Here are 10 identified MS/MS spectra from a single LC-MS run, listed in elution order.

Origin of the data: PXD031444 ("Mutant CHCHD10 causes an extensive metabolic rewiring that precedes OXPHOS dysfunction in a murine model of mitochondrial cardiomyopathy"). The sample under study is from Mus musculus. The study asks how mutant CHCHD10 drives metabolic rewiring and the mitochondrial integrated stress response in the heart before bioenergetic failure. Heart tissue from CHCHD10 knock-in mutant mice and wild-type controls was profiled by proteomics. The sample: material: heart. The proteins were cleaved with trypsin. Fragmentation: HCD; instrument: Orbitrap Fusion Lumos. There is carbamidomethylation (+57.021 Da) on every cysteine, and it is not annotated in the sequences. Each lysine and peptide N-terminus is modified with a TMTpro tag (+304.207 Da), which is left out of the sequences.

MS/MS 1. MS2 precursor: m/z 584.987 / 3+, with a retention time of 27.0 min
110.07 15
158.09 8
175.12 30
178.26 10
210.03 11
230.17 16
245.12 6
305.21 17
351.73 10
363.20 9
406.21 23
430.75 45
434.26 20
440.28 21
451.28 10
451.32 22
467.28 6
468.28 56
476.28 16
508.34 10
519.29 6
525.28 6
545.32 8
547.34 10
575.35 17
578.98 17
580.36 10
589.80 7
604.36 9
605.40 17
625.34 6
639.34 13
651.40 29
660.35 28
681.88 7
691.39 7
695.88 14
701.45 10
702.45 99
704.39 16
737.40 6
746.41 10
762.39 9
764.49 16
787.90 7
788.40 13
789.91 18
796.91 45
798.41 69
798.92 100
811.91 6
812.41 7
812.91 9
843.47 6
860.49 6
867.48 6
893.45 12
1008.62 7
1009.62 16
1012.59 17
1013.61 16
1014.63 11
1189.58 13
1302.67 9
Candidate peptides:
  EIGSSDREVLTSR 99%
Mods: only the fixed ones | Calculated mass: 1751.9338 Da | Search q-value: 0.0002 | Residues whose order the peaks leave open: S5-D6
Fragment annotation:
- y1-NH3, 158.09
- y1, 175.12
- y2-NH3, 245.12
- whole tag, 305.21
- y3, 363.20
- y7²⁺, 430.75
- b1, 434.26
- y4, 476.28
- b7²⁺, 525.28
- b2, 547.34
- y5, 575.35
- p-H2O³⁺, 578.98
- b8²⁺, 589.80
- b3, 604.36
- b9²⁺, 639.34
- y12²⁺, 660.35
- b4, 691.39
- b10²⁺, 695.88
- y6, 704.39
- b11-H2O²⁺, 737.40
- b11²⁺, 746.41
- y7-NH3, 843.47
- y7, 860.49
- b6, 893.45
- y11-NH3, 1189.58
- y12-NH3, 1302.67

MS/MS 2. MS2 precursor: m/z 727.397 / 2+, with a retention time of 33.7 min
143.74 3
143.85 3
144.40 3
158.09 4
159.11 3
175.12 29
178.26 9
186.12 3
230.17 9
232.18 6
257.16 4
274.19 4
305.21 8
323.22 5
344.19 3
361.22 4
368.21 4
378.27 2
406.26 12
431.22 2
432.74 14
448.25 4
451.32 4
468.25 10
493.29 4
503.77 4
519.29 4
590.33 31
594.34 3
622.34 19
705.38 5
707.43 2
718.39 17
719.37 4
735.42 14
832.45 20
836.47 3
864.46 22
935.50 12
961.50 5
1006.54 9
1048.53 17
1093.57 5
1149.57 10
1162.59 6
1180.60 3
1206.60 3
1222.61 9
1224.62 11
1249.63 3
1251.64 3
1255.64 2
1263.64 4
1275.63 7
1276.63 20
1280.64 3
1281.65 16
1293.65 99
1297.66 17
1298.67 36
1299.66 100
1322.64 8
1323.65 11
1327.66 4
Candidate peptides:
  TSELEAASSVR 99%
Mods: only the fixed ones | Calculated mass: 1452.7745 Da | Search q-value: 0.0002 | Residues whose order the peaks leave open: none
Fragment annotation:
- y1-NH3, 158.09
- y1, 175.12
- y2-NH3, 257.16
- y2, 274.19
- whole tag, 305.21
- y3-NH3, 344.19
- y3, 361.22
- a1, 378.27
- b1, 406.26
- y4-NH3, 431.22
- y4, 448.25
- b2, 493.29
- y5, 519.29
- y6, 590.33
- a3, 594.34
- b3, 622.34
- a4, 707.43
- p-H2O²⁺, 718.39
- y7, 719.37
- b4, 735.42
- y8, 832.45
- a5, 836.47
- b5, 864.46
- b6, 935.50
- y9, 961.50
- b7, 1006.54
- y10, 1048.53
- b8, 1093.57
- b9-H2O, 1162.59
- b9, 1180.60

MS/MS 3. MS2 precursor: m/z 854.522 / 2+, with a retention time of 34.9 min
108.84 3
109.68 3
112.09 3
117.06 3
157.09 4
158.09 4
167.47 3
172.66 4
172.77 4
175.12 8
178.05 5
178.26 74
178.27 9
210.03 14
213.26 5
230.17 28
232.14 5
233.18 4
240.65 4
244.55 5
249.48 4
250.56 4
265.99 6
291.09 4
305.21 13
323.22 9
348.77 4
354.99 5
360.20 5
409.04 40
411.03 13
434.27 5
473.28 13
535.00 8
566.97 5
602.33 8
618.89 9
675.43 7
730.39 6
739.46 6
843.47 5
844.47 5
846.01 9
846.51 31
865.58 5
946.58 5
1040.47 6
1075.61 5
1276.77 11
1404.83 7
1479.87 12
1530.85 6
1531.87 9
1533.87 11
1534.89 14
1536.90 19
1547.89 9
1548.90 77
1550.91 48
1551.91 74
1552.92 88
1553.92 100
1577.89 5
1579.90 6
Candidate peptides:
  QKLQELQGR 90%
Mods: only the fixed ones | Calculated mass: 1707.0288 Da | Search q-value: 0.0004 | Residues whose order the peaks leave open: Q1-K2
Fragment annotation:
- imm. R-NH3, 112.09
- y1-NH3, 158.09
- y1, 175.12
- y2, 232.14
- whole tag, 305.21
- y3, 360.20
- y4, 473.28
- y5, 602.33
- y6, 730.39
- y7, 843.47
- y7 isotope, 844.47
- p-NH3²⁺, 846.01
- b2, 865.58

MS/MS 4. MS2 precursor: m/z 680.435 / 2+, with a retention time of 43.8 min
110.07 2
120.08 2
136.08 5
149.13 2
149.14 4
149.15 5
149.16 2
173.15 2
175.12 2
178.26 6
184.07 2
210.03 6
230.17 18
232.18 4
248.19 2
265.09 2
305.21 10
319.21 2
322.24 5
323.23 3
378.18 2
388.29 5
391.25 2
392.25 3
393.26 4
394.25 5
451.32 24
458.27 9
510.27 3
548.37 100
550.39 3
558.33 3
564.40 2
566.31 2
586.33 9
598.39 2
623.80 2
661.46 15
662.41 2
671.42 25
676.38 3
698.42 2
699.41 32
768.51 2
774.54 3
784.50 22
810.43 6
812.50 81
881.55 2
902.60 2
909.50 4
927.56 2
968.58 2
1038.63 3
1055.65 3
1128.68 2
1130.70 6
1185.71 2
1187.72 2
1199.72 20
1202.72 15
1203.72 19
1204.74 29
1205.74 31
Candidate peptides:
  SHGLLPK 90%
Mods: only the fixed ones | Calculated mass: 1358.8531 Da | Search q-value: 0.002 | Residues whose order the peaks leave open: H2-G3
Fragment annotation:
- imm. H, 110.07
- whole tag, 305.21
- b1, 392.25
- y1, 451.32
- y2, 548.37
- a3, 558.33
- b3, 586.33
- y3, 661.46
- a4, 671.42
- b4, 699.41
- y4, 774.54
- a5, 784.50
- b5, 812.50

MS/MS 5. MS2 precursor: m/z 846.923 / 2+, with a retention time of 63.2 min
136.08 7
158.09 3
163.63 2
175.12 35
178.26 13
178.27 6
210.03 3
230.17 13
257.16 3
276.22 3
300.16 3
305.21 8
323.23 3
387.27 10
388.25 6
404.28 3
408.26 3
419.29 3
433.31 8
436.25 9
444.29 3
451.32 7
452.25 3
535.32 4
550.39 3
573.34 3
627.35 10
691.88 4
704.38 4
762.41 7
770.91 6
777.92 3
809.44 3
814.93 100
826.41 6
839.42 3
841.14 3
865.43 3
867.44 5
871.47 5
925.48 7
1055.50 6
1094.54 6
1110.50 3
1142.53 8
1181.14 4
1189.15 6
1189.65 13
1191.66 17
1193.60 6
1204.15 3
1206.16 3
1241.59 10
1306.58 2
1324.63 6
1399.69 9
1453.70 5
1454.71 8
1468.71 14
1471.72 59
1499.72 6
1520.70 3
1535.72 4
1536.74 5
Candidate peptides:
  M[Oxidation]VSGMYMGELVR 90%
Mods: oxidation on M1 | Calculated mass: 1691.8370 Da | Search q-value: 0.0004 | Residues whose order the peaks leave open: G4-M5, G8-E9, L10-V11
Fragment annotation:
- imm. Y, 136.08
- y1-NH3, 158.09
- y1, 175.12
- y2-NH3, 257.16
- whole tag, 305.21
- y3, 387.27
- b1, 452.25
- y5, 573.34
- y6, 704.38
- b5-CH4SO, 762.41
- p-CH4SO²⁺, 814.93
- b5, 826.41
- y7, 867.44
- b6-CH4SO, 925.48
- y9, 1055.50
- y10, 1142.53
- y11, 1241.59
- b9, 1306.58

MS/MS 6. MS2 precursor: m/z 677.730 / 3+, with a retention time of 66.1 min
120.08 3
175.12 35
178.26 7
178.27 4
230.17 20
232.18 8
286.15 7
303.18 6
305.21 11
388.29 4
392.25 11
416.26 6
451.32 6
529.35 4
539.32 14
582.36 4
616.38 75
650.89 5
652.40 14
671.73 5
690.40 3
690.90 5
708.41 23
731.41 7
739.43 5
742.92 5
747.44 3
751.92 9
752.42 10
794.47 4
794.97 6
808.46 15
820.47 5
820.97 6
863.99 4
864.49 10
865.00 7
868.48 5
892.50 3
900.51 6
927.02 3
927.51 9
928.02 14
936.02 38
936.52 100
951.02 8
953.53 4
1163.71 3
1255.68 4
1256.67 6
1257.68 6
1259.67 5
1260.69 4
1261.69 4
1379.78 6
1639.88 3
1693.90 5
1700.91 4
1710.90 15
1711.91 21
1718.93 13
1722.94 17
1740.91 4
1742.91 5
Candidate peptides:
  SFLSEKDSLLQR 99%
Mods: only the fixed ones | Calculated mass: 2030.1657 Da | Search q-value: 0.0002 | Residues whose order the peaks leave open: none
Fragment annotation:
- imm. F, 120.08
- y1, 175.12
- y2-NH3, 286.15
- y2, 303.18
- whole tag, 305.21
- b1, 392.25
- y3, 416.26
- y4, 529.35
- b2, 539.32
- y7²⁺, 582.36
- y5, 616.38
- b6²⁺, 650.89
- b3, 652.40
- p-H2O³⁺, 671.73
- y9²⁺, 690.40
- y9²⁺ isotope, 690.90
- b7²⁺, 708.41
- y6, 731.41
- b4, 739.43
- b8-H2O²⁺, 742.92
- b8²⁺, 751.92
- b8²⁺ isotope, 752.42
- b9²⁺, 808.46
- y11²⁺, 820.47
- y11²⁺ isotope, 820.97
- b10²⁺, 865.00
- b5, 868.48
- y7, 1163.71
- y9, 1379.78

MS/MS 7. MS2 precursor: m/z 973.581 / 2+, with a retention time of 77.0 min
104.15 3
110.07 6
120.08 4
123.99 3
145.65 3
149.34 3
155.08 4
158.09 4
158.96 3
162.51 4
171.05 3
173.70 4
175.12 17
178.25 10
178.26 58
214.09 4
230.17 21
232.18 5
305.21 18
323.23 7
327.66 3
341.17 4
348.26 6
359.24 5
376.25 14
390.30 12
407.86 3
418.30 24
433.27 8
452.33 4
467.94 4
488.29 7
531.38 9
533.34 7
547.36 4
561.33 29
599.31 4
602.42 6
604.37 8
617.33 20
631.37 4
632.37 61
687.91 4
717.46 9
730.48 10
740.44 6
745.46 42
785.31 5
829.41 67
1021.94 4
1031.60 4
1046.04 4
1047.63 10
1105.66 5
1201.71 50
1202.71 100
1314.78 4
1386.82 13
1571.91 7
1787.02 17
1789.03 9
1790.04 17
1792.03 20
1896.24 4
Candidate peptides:
  AGQAIPGPPLGPILGQR 99%
Mods: only the fixed ones | Calculated mass: 1945.1434 Da | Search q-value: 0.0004 | Residues whose order the peaks leave open: P6-G7, P8-L10, G11-Q16
Fragment annotation:
- y1-NH3, 158.09
- y1, 175.12
- whole tag, 305.21
- a1, 348.26
- b1, 376.25
- b2, 433.27
- a3, 533.34
- b3, 561.33
- a4, 604.37
- b4, 632.37
- a5, 717.46
- y7, 740.44
- b5, 745.46
- y10, 1047.63
- y12, 1201.71

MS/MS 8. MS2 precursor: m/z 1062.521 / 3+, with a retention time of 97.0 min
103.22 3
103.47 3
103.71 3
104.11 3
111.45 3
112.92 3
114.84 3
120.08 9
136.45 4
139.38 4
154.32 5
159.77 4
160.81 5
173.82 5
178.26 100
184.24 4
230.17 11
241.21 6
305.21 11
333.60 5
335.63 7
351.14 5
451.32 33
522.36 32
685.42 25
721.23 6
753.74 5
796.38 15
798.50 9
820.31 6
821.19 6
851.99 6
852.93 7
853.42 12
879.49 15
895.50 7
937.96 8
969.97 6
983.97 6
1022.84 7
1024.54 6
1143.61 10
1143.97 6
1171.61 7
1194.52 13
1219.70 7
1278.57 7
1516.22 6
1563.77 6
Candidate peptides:
  FTARDEFPYCLTCFCDLYAK 90%
Mods: only the fixed ones | Calculated mass: 3184.5317 Da | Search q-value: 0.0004 | Residues whose order the peaks leave open: F1-D5, P8-C10, T12-D16
Fragment annotation:
- imm. F, 120.08
- whole tag, 305.21
- y1, 451.32
- y2, 522.36
- y3, 685.42
- b10²⁺, 796.38
- y4, 798.50
- b11²⁺, 852.93
- b5, 895.50
- b6, 1024.54
- a7, 1143.61
- b7, 1171.61
- b16²⁺, 1194.52

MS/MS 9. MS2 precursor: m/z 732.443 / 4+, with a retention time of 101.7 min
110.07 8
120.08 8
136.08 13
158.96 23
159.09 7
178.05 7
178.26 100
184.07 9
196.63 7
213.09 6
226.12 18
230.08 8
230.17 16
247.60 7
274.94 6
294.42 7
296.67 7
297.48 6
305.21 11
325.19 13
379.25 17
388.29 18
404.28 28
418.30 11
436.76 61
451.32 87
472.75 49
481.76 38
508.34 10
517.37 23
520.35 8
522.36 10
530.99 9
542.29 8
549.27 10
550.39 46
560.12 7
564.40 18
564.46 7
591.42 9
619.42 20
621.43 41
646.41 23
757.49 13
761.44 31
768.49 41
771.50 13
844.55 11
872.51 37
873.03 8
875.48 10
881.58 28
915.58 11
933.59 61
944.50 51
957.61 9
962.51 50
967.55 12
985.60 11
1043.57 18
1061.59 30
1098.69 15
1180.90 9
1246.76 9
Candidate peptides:
  VLEDNSVPQVKDIIFAVK 99%
Mods: only the fixed ones | Calculated mass: 2925.7361 Da | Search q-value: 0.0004 | Residues whose order the peaks leave open: P8-V10, K11-I13
Fragment annotation:
- imm. F, 120.08
- internal PQ, 226.12
- internal DN, 230.08
- whole tag, 305.21
- internal VPQ, 325.19
- b1, 404.28
- y1, 451.32
- b2, 517.37
- y2, 550.39
- y3, 621.43
- b3, 646.41
- internal PQVK, 757.49
- b4, 761.44
- y4, 768.49
- y8²⁺, 771.50
- internal PQVKD, 872.51
- b5, 875.48
- y5, 881.58
- y11²⁺, 933.59
- b6-H2O, 944.50
- b6, 962.51
- internal PQVKDI, 985.60
- b7-H2O, 1043.57
- b7, 1061.59

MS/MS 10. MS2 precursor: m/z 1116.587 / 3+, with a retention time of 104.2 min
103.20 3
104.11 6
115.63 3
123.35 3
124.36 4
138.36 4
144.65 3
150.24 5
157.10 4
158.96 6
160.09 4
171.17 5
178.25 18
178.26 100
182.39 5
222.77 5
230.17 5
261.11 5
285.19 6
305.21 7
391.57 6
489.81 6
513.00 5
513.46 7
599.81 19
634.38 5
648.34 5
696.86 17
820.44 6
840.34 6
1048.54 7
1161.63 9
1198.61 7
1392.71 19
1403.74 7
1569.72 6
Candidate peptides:
  TLDGELDLLEQDPLVPPPPSQTPLSTDR 90%
Mods: only the fixed ones | Calculated mass: 3346.7469 Da | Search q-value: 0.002 | Residues whose order the peaks leave open: T1-E5, L6-L8, L9-V15, P18-R28
Fragment annotation:
- whole tag, 305.21
- y11²⁺, 599.81
- y12²⁺, 648.34
- y13²⁺, 696.86
- b5, 820.44
- b8, 1161.63
- y11, 1198.61
- y13, 1392.71